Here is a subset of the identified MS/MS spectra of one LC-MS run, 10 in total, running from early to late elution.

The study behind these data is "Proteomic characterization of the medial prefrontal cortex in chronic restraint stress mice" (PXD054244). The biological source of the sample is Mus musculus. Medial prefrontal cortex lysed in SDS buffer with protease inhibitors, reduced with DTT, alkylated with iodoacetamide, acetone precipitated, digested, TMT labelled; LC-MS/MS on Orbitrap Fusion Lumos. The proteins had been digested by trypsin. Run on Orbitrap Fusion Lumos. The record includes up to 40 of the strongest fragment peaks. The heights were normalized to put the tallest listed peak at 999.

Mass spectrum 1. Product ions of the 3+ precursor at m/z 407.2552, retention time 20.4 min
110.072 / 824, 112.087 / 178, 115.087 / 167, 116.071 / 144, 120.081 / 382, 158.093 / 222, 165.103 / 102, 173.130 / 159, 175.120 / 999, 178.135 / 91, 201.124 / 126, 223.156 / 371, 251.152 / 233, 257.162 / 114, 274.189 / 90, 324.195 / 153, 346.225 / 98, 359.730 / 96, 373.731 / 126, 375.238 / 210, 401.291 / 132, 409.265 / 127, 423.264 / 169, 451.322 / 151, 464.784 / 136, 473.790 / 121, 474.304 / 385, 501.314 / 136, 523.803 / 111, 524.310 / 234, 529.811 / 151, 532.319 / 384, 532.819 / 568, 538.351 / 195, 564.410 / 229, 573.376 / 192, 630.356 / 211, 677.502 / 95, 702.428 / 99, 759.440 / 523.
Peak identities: 175.120 (y1 +R), 274.189 (y2 +V), 375.238 (y3 +T), 474.304 (y4 +V), 573.376 (y5 +V), 702.428 (y6 +E), 759.440 (y7 +G), 324.195 (b3^2+ +(tmtpro)-RGE), 373.731 (b4^2+ +V), 423.264 (b5^2+ +V), 473.790 (b6^2+ +T), 158.093 (y1-NH3), 257.162 (y2-NH3), 501.314 (b2-NH3), 630.356 (b3-NH3), 464.784 (b6-H2O^2+), 173.130 (internal VT-CO), 201.124 (internal VT), 112.087 (R-NH3 immonium)
Putative IDs:
  (tmtpro)-RGEVVTVR - 0.99

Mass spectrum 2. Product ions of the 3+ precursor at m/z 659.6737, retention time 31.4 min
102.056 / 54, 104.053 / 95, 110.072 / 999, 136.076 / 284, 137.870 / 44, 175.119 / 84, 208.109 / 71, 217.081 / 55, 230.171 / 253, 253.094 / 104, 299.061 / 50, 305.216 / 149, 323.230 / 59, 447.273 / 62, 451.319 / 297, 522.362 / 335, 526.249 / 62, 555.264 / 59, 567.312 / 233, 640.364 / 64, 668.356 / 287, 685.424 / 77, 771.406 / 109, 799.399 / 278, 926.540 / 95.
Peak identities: 451.319 (y1 +K(tmtpro)), 522.362 (y2 +A), 685.424 (y3 +Y), 926.540 (y6 +GPS), 567.312 (b2 +(tmtpro)-FD), 668.356 (b3 +T), 799.399 (b4 +M), 526.249 (b6^2+ +HD), 640.364 (a3), 771.406 (a4), 217.081 (internal DT), 253.094 (internal HD), 104.053 (M immonium), 110.072 (H immonium), 136.076 (Y immonium), 305.216 (tag ion)
Putative IDs:
  (tmtpro)-FDTMHDGPSYAK(tmtpro) - 0.99

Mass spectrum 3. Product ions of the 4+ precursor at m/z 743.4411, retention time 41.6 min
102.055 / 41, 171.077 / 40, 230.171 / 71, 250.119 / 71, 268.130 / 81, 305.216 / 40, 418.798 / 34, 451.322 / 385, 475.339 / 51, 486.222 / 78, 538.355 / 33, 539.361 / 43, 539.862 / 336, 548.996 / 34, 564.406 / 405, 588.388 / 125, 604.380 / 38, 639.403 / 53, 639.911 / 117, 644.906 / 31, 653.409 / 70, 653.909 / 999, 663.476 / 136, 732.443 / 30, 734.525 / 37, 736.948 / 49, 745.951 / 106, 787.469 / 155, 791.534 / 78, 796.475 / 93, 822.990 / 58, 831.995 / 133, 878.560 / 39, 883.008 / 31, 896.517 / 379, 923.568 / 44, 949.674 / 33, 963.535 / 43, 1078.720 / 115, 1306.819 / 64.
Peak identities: 451.322 (y1 +K(tmtpro)), 564.406 (y2 +L), 663.476 (y3 +V), 791.534 (y5 +GA), 878.560 (y6 +S), 418.798 (b2^2+ +(tmtpro)-K(tmtpro)V), 949.674 (b3 +L), 475.339 (b3^2+), 1078.720 (b4 +E), 539.862 (b4^2+), 588.388 (b5^2+ +P), 1306.819 (b6 +M), 653.909 (b6^2+), 745.951 (b8^2+ +PS), 796.475 (b9^2+ +T), 831.995 (b10^2+ +A), 896.517 (b11^2+ +E), 644.906 (b6-H2O^2+), 736.948 (b8-H2O^2+), 787.469 (b9-H2O^2+), 822.990 (b10-H2O^2+), 486.222 (internal PSTAE), 102.055 (E immonium), 305.216 (tag ion)
Putative IDs:
  (tmtpro)-K(tmtpro)VLEPMPSTAEISTSGAVLK(tmtpro) - 0.99

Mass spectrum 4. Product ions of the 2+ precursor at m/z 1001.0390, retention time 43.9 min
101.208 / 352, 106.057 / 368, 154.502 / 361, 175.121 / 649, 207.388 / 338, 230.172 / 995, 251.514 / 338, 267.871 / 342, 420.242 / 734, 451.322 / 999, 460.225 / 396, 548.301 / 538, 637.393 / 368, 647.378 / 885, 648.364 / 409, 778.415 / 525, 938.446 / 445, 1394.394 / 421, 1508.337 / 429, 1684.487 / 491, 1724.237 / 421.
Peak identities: 451.322 (y1 +K(tmtpro)), 420.242 (b1 +(tmtpro)-D), 548.301 (b2 +Q), 647.378 (b3 +V), 778.415 (b4 +M), 938.446 (b5 +C(cam))
Putative IDs:
  (tmtpro)-DQVMC(cam)IEQEIK(tmtpro) - 0.99

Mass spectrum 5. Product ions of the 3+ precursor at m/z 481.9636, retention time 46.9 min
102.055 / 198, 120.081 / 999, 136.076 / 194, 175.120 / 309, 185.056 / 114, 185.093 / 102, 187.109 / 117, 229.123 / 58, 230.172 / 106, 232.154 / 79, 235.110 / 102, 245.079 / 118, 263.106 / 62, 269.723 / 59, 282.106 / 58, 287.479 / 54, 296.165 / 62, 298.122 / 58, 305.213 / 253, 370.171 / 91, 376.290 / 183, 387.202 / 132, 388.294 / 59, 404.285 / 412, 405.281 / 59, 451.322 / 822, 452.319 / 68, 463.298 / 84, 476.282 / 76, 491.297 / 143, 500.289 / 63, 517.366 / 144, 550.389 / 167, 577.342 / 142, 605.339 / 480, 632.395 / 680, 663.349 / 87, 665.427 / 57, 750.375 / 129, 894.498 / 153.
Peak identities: 451.322 (y1 +K(tmtpro)), 550.389 (y2 +V), 665.427 (y3 +D), 404.285 (b1 +(tmtpro)-V), 517.366 (b2 +L), 632.395 (b3 +D), 894.498 (b5 +FD), 376.290 (a1), 476.282 (parent-NH3^3+), 235.110 (internal DF-CO), 263.106 (internal DF), 120.081 (F immonium), 305.213 (tag ion)
Putative IDs:
  (tmtpro)-VLDFDVK(tmtpro) - 0.99

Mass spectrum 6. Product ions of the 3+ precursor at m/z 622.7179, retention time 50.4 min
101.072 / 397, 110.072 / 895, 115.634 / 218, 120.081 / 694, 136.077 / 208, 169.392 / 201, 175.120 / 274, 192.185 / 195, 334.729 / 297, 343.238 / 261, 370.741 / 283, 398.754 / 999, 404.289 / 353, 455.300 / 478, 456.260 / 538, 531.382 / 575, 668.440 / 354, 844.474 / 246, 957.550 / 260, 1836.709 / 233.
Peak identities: 175.120 (y1 +R), 456.260 (y4 +PPS), 844.474 (y7 +FQI), 957.550 (y8 +I), 531.382 (b2 +(tmtpro)-LL), 668.440 (b3 +H), 334.729 (b3^2+), 398.754 (b4^2+ +Q), 455.300 (b5^2+ +L), 101.072 (Q immonium), 110.072 (H immonium), 120.081 (F immonium)
Putative IDs:
  (tmtpro)-LLHQLIFQIPPSR - 0.99

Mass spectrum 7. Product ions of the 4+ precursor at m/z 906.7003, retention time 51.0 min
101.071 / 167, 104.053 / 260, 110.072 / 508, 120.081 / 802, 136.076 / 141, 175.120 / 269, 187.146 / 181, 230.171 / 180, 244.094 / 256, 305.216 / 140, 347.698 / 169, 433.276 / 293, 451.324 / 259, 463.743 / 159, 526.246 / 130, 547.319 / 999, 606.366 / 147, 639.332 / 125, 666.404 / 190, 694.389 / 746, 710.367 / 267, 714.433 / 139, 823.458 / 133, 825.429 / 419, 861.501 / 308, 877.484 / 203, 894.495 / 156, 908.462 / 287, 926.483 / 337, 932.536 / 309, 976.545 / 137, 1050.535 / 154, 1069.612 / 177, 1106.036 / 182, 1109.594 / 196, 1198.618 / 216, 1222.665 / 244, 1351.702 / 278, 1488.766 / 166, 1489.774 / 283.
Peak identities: 175.120 (y1 +R), 526.246 (y4 +MGY), 639.332 (y5 +L), 710.367 (y6 +A), 823.458 (y7 +I), 894.495 (y8 +A), 1109.594 (y10 +SQ), 1222.665 (y11 +L), 1351.702 (y12 +E), 1488.766 (y13 +H), 433.276 (b1 +(tmtpro)-Q), 547.319 (b2 +N), 694.389 (b3 +F), 825.429 (b4 +M), 926.483 (b5 +T), 908.462 (b5-H2O), 244.094 (internal DQ), 101.071 (Q immonium), 104.053 (M immonium), 110.072 (H immonium), 120.081 (F immonium), 136.076 (Y immonium), 305.216 (tag ion), 1489.774 (y13 isotope)
Putative IDs:
  (tmtpro)-QNFMTIDQDQSGTVEHHELSQAIALMGYR - 0.99

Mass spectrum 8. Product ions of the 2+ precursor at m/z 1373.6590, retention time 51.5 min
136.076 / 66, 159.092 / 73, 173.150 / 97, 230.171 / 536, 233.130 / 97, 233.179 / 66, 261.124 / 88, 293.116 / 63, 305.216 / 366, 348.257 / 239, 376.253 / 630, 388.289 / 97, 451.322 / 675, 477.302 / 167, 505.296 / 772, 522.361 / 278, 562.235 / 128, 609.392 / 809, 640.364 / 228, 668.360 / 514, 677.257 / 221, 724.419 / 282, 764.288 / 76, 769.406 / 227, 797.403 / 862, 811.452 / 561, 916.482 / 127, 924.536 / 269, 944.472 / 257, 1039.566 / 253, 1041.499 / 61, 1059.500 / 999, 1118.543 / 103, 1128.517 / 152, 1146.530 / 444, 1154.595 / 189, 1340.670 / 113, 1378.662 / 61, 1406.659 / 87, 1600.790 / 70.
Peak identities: 451.322 (y1 +K(tmtpro)), 522.361 (y2 +A), 609.392 (y3 +S), 724.419 (y4 +D), 811.452 (y5 +S), 924.536 (y6 +I), 1039.566 (y7 +D), 1154.595 (y8 +D), 1340.670 (y9 +W), 1600.790 (y11 +PY), 376.253 (b1 +(tmtpro)-A), 505.296 (b2 +E), 668.360 (b3 +Y), 797.403 (b4 +E), 944.472 (b5 +F), 1059.500 (b6 +D), 1146.530 (b7 +S), 1406.659 (b9 +PY), 1128.517 (b7-H2O), 348.257 (a1), 477.302 (a2), 640.364 (a3), 769.406 (a4), 916.482 (a5), 1118.543 (a7), 1378.662 (a9), 233.130 (internal PY-CO), 261.124 (internal PY), 293.116 (internal EY), 562.235 (internal PYWD), 677.257 (internal PYWDD), 136.076 (Y immonium), 159.092 (W immonium), 305.216 (tag ion)
Putative IDs:
  (tmtpro)-AEYEFDSPYWDDISDSAK(tmtpro) - 0.99

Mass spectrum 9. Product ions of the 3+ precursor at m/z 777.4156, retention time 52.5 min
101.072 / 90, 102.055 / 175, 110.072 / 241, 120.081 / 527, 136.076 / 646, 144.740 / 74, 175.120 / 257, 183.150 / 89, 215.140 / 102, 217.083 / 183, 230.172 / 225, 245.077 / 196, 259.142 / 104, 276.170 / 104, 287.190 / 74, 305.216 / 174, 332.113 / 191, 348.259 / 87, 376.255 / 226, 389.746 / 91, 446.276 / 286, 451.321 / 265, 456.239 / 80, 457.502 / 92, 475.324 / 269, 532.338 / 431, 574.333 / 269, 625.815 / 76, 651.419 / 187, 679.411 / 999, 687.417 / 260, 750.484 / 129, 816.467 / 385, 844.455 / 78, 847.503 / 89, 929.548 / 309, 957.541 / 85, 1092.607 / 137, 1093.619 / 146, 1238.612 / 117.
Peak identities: 175.120 (y1 +R), 276.170 (y2 +T), 446.276 (y4 +GI), 574.333 (y5 +Q), 687.417 (y6 +I), 816.467 (y7 +E), 929.548 (y8 +L), 1092.607 (y9 +Y), 376.255 (b1 +(tmtpro)-A), 475.324 (b2 +V), 532.338 (b3 +G), 679.411 (b4 +F), 1238.612 (b9), 259.142 (y2-NH3), 847.503 (b6-H2O), 348.259 (a1), 651.419 (a4), 215.140 (internal IT), 217.083 (internal SE), 245.077 (internal ED), 332.113 (internal SED), 101.072 (Q immonium), 102.055 (E immonium), 120.081 (F immonium), 136.076 (Y immonium), 305.216 (tag ion), 1093.619 (y9 isotope)
Putative IDs:
  (tmtpro)-AVGFVSEDEYLEIQGITR - 0.99

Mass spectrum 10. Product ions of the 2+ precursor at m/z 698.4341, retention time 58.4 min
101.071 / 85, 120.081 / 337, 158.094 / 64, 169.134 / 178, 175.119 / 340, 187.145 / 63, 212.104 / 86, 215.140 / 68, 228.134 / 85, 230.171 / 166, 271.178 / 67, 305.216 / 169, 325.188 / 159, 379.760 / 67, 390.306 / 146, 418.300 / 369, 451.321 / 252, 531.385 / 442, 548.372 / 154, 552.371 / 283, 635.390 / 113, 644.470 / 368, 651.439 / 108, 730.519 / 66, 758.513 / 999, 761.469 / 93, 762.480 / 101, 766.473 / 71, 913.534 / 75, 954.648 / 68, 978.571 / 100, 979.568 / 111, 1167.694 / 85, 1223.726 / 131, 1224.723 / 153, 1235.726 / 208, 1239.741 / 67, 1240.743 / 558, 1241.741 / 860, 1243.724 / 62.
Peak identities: 175.119 (y1 +R), 635.390 (y5), 978.571 (y8 +LTE), 418.300 (b1 +(tmtpro)-L), 531.385 (b2 +L), 761.469 (b4 +TE), 158.094 (y1-NH3), 271.178 (y2-NH3), 390.306 (a1), 120.081 (F immonium), 305.216 (tag ion), 979.568 (y8 isotope)
Putative IDs:
  (tmtpro)-LLTELSFLR - 0.99
Looks chimeric with: (tmtpro)-ILLNPVQVFDVTK(tmtpro)/3 at m/z 698.77, with 451.321 (y1), 552.371 (y2), 644.470 (b3), 651.439 (y3), 758.513 (b4), 913.534 (y5)